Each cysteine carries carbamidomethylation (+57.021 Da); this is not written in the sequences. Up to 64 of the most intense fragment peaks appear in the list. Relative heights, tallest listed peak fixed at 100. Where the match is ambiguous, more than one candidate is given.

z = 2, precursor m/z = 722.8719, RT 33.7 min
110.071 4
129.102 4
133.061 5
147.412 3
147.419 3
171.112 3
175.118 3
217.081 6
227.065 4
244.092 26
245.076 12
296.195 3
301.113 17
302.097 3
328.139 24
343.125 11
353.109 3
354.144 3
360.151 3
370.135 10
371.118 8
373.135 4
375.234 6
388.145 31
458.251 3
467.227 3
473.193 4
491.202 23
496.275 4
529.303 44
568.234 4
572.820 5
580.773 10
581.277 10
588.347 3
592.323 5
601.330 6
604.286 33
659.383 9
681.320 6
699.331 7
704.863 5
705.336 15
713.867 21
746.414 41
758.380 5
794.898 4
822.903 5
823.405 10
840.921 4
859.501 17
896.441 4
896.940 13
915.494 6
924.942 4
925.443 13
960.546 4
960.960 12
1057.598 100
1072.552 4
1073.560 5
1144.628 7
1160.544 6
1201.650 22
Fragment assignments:
175.118	y_1 +R
375.234	y_3 +SL
588.347	y_5 +NV
659.383	y_6 +A
746.414	y_7 +S
859.501	y_8 +L
960.546	y_9 +T
1057.598	y_10 +P
529.303	y_10++
1144.628	y_11 +S
572.820	y_11++
1201.650	y_12 +G
601.330	y_12++
244.092	b_2 +DQ
301.113	b_3 +G
388.145	b_4 +S
699.331	b_7 +PTL
592.323	y_12-H2O++
227.065	b_2-NH3
370.135	b_4-H2O
371.118	b_4-NH3
568.234	b_6-H2O
681.320	b_7-H2O
360.151	a_4
713.867	p-H2O++
Best match: DQGSPTLSANVSLR, 99%
Mods: none
Molecular formula: C59H101N19O23
Error: -1.7 ppm
Intensity explained: 58%
Bond coverage: 10 of 13
Neutral mass: 1443.729 Da
Stretches of unproven order: D1-Q2, N10-V11, S12-L13

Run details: The sample: run type: standard. Fragmentation by HCD. Source: synthetic peptides.